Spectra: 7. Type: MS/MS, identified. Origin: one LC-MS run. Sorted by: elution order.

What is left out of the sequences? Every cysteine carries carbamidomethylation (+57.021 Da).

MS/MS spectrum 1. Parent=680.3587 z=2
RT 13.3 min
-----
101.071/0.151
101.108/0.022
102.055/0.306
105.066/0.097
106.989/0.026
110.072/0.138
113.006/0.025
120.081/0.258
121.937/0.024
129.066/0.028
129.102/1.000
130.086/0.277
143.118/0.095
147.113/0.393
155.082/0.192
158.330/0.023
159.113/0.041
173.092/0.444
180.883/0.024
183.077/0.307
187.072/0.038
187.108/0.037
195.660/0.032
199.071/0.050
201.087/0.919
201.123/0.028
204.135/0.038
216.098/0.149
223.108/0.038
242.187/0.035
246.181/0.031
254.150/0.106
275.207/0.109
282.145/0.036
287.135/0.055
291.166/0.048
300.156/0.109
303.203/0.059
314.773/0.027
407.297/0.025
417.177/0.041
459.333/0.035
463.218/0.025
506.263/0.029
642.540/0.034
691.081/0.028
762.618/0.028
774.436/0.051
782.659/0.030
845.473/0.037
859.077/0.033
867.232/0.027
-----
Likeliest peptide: EAVSQAEADALKK
Chance of being right: 99%
Alternatives: none
Chemical formula: C57H98N16O22
Calculated mass: 1358.7042 Da
Share of listed intensity explained: 73%
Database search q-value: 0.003
Observed mass: 1358.703 Da
Residues the ladder does not order: E1-A2, S4-Q5, E7-D9, A10-L11
Fragment matches:
* 101.071 = imm Q
* 101.108 = imm K
* 102.055 = a1+
* 129.102 = y1-H2O+
* 130.086 = y1-NH3+
* 147.113 = y1+
* 159.113 = int(VS-CO)
* 173.092 = a2+
* 183.077 = b2-H2O+
* 187.072 = int(AD)
* 187.108 = int(VS)
* 201.087 = b2+
* 216.098 = int(SQ)
* 242.187 = int(LK)
* 275.207 = y2+
* 282.145 = b3-H2O+
* 287.135 = int(SQA)
* 300.156 = b3+
* 459.333 = y4+
* 774.436 = y7+
* 845.473 = y8+

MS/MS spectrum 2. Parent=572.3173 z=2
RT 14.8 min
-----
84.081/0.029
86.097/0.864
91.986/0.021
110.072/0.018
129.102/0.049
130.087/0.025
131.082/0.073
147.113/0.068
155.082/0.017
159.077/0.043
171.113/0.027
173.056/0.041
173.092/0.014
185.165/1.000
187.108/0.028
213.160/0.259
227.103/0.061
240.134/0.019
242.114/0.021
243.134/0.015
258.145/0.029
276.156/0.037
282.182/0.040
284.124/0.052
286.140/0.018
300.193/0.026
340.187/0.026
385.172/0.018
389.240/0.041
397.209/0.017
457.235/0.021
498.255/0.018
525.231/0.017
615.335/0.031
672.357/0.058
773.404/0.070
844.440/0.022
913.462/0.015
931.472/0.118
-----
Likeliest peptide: LVSATGPEIEK
Chance of being right: 99%
Alternatives: none
Chemical formula: C50H86N12O18
Calculated mass: 1142.6183 Da
Share of listed intensity explained: 94%
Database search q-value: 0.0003
Observed mass: 1142.620 Da
Residues the ladder does not order: L1-V2, P7-E8
Fragment matches:
* 84.081 = imm K-NH3
* 86.097 = imm L/I
* 129.102 = y1-H2O+
* 130.087 = y1-NH3+
* 131.082 = int(SA-CO)
* 147.113 = y1+
* 155.082 = int(GP)
* 159.077 = int(SA)
* 173.092 = int(AT)
* 185.165 = a2+
* 187.108 = int(VS)
* 213.160 = b2+
* 227.103 = int(PE)
* 243.134 = int(EI)
* 258.145 = y2-H2O+
* 276.156 = y2+
* 282.182 = b3-H2O+
* 284.124 = int(GPE)
* 300.193 = b3+
* 340.187 = int(PEI)
* 385.172 = int(TGPE)
* 389.240 = y3+
* 397.209 = int(GPEI)
* 457.235 = y9-H2O++
* 615.335 = y5+
* 672.357 = y6+
* 773.404 = y7+
* 844.440 = y8+
* 913.462 = y9-H2O+
* 931.472 = y9+

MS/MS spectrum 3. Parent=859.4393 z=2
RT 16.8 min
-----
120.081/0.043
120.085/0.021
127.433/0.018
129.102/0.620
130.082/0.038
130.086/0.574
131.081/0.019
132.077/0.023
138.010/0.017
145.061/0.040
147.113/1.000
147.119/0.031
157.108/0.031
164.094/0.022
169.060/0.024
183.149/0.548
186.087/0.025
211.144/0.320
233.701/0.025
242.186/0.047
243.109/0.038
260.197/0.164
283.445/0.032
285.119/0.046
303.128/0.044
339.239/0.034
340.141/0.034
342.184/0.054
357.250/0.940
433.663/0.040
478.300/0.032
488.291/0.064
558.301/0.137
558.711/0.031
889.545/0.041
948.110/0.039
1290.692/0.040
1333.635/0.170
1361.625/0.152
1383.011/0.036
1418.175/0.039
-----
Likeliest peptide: SGGTVRPGFEGGQMPLK
Chance of being right: 90%
Alternatives: none
Chemical formula: C74H120N22O23S
Calculated mass: 1716.8617 Da
Share of listed intensity explained: 89%
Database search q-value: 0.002
Observed mass: 1716.864 Da
Residues the ladder does not order: S1-G2, G3-T4, V5-R6, P7-Q13
Fragment matches:
* 120.081 = imm F
* 129.102 = y1-H2O+
* 130.086 = y1-NH3+
* 145.061 = b2+
* 147.113 = y1+
* 183.149 = int(PL-CO)
* 186.087 = int(GQ)
* 211.144 = int(PL)
* 242.186 = y2-H2O+
* 243.109 = int(GGQ)
* 260.197 = y2+
* 285.119 = b4-H2O+
* 303.128 = b4+
* 339.239 = y3-H2O+
* 342.184 = int(MPL)
* 357.250 = y3+
* 488.291 = y4+
* 558.301 = b6+
* 1333.635 = a14+
* 1361.625 = b14+

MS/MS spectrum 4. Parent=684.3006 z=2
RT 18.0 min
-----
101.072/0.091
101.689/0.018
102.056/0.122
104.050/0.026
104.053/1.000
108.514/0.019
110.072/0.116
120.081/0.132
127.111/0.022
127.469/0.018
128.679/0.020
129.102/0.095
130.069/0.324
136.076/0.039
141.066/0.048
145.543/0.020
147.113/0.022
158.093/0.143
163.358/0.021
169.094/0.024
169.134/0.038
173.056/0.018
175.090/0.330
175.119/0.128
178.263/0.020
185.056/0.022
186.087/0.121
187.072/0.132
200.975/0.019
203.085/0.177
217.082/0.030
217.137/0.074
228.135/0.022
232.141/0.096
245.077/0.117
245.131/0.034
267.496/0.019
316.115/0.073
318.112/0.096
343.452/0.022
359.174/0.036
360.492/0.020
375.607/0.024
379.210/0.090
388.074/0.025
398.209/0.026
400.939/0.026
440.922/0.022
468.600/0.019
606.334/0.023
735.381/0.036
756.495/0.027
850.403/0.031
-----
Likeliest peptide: MADEADEQVFGR
Chance of being right: 99%
Alternatives: none
Chemical formula: C56H86N16O22S
Calculated mass: 1366.5823 Da
Share of listed intensity explained: 67%
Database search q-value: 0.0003
Observed mass: 1366.587 Da
Residues the ladder does not order: M1-A2, E4-A5, Q8-V9
Fragment matches:
* 101.072 = imm Q
* 102.056 = imm E
* 104.053 = imm M
* 120.081 = imm F
* 158.093 = y1-NH3+
* 175.090 = a2+
* 175.119 = y1+
* 187.072 = int(AD)
* 203.085 = b2+
* 217.082 = int(DE-CO)
* 228.135 = int(QV)
* 232.141 = y2+
* 245.077 = int(DE)
* 316.115 = int(ADE)
* 318.112 = b3+
* 379.210 = y3+
* 606.334 = y5+
* 735.381 = y6+
* 850.403 = y7+

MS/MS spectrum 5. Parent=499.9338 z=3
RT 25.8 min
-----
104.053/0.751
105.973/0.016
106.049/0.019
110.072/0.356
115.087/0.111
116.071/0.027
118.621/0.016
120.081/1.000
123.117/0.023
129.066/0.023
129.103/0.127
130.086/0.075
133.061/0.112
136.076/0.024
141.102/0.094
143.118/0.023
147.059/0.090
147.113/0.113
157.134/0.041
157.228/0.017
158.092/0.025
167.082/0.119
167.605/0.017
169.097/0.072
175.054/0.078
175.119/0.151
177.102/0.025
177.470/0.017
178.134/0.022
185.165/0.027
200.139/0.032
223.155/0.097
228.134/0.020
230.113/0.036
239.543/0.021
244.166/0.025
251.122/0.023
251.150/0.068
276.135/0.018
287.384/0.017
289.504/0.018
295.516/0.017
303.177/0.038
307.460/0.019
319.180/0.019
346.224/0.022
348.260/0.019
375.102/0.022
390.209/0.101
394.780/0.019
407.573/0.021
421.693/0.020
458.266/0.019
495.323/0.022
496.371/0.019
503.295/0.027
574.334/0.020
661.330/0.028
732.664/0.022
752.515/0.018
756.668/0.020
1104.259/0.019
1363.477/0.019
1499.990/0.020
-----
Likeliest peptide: HILSVMDQAISGAR
Chance of being right: 90%
Alternatives: none
Chemical formula: C63H108N20O20S
Calculated mass: 1496.7769 Da
Share of listed intensity explained: 36%
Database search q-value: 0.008
Observed mass: 1496.780 Da
Residues the ladder does not order: H1-I2, L3-Q8, G12-A13
Fragment matches:
* 104.053 = imm M
* 110.072 = imm H
* 158.092 = y1-NH3+
* 175.119 = y1+
* 223.155 = a2+
* 251.150 = b2+
* 303.177 = y3+
* 346.224 = b3-H2O+
* 390.209 = y4+
* 503.295 = y5+
* 574.334 = y6+

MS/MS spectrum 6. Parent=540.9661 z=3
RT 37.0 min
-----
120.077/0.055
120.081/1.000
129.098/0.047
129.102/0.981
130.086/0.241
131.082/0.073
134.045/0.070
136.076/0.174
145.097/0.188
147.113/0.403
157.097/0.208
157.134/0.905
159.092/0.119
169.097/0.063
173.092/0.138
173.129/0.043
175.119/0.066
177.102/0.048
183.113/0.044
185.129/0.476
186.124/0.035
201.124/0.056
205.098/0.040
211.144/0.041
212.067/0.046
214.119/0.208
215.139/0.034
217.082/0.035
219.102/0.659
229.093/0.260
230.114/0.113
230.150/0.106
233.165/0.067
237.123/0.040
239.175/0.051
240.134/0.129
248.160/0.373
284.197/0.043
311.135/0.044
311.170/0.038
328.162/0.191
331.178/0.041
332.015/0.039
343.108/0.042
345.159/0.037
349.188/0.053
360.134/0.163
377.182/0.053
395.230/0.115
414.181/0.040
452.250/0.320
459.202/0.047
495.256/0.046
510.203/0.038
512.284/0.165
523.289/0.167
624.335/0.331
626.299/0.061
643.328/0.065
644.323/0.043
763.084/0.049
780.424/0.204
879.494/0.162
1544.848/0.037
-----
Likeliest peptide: ALVNNMVVGVTAGFTK
Chance of being right: 99%
Alternatives: none
Chemical formula: C72H121N19O21S
Calculated mass: 1619.8705 Da
Share of listed intensity explained: 78%
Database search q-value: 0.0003
Observed mass: 1619.876 Da
Residues the ladder does not order: A1-L2, G9-V10
Fragment matches:
* 120.081 = imm F
* 129.102 = y1-H2O+
* 130.086 = y1-NH3+
* 145.097 = int(TA-CO)
* 147.113 = y1+
* 157.097 = int(VG)
* 157.134 = a2+
* 173.092 = int(TA)
* 173.129 = int(VT-CO)
* 177.102 = int(GF-CO)
* 183.113 = int(VT-H2O)
* 185.129 = b2+
* 186.124 = int(VN-CO)
* 201.124 = int(VT)
* 205.098 = int(GF)
* 214.119 = int(VN)
* 229.093 = int(NN)
* 230.114 = int(TAG)
* 230.150 = y2-H2O+
* 248.160 = y2+
* 284.197 = b3+
* 328.162 = int(VNN)
* 345.159 = int(NMV)
* 360.134 = int(NNM)
* 377.182 = int(TAGF)
* 395.230 = y3+
* 452.250 = y4+
* 459.202 = int(VNNM)
* 495.256 = b5-NH3+
* 512.284 = b5+
* 523.289 = y5+
* 624.335 = y6+
* 626.299 = b6-NH3+
* 643.328 = b6+
* 780.424 = y8+
* 879.494 = y9+

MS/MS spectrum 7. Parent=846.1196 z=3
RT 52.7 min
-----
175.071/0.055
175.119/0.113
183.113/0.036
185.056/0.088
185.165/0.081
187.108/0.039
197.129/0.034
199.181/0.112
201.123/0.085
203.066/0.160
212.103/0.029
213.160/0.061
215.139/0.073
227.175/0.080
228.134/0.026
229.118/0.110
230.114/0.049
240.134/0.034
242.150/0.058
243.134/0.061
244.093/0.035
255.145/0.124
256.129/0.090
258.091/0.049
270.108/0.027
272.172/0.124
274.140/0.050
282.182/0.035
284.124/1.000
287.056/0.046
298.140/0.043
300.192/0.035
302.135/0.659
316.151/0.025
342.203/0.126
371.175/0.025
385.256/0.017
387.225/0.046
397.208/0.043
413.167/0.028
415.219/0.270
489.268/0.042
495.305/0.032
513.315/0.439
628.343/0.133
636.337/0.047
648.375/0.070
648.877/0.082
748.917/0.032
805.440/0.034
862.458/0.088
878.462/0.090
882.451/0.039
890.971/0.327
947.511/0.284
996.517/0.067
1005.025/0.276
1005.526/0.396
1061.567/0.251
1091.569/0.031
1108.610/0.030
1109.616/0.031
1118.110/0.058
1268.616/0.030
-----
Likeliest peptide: DSVILDLGNNAEAVILRDDQLPR
Chance of being right: 99%
Alternatives: none
Chemical formula: C108H182N32O38
Calculated mass: 2535.3293 Da
Share of listed intensity explained: 87%
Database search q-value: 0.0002
Observed mass: 2535.337 Da
Residues the ladder does not order: D1-S2, N10-E12, A13-D18
Fragment matches:
* 175.071 = a2+
* 175.119 = y1+
* 185.056 = b2-H2O+
* 185.165 = int(VI-CO)
* 187.108 = int(SV)
* 199.181 = int(IL-CO)
* 201.123 = int(LD-CO)
* 203.066 = b2+
* 213.160 = int(VI)
* 227.175 = int(IL)
* 229.118 = int(LD)
* 242.150 = int(QL)
* 244.093 = int(DQ)
* 255.145 = y2-NH3+
* 272.172 = y2+
* 274.140 = a3+
* 282.182 = int(SVI-H2O)
* 284.124 = b3-H2O+
* 300.192 = int(SVI)
* 302.135 = b3+
* 342.203 = int(ILD)
* 385.256 = y3+
* 387.225 = a4+
* 397.208 = b4-H2O+
* 415.219 = b4+
* 495.305 = y4-H2O+
* 513.315 = y4+
* 628.343 = y5+
* 648.375 = y11++
* 648.877 = y11++ iso1
* 805.440 = y14++
* 862.458 = y15++
* 882.451 = y7-NH3+
* 890.971 = y16++
* 947.511 = y17++
* 996.517 = y18-NH3++
* 1005.025 = y18++
* 1005.526 = y18++ iso1
* 1061.567 = y19++
* 1108.610 = y9-NH3+
* 1109.616 = y9-NH3+ iso1
* 1118.110 = y20++
Another precursor seems to contribute: LENGEEFEVGTELNVELFNEVK, 3+, precursor 846.74. Ions: b2+ 243.134, y4+ 489.268, y5+ 636.337, y7+ 878.462, y9+ 1091.569

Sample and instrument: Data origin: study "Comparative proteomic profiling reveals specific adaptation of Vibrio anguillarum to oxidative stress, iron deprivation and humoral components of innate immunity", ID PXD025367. Sample species: Vibrio anguillarum. For digestion, trypsin was used. The measurements used Q Exactive as the mass spectrometer and HCD for fragmentation.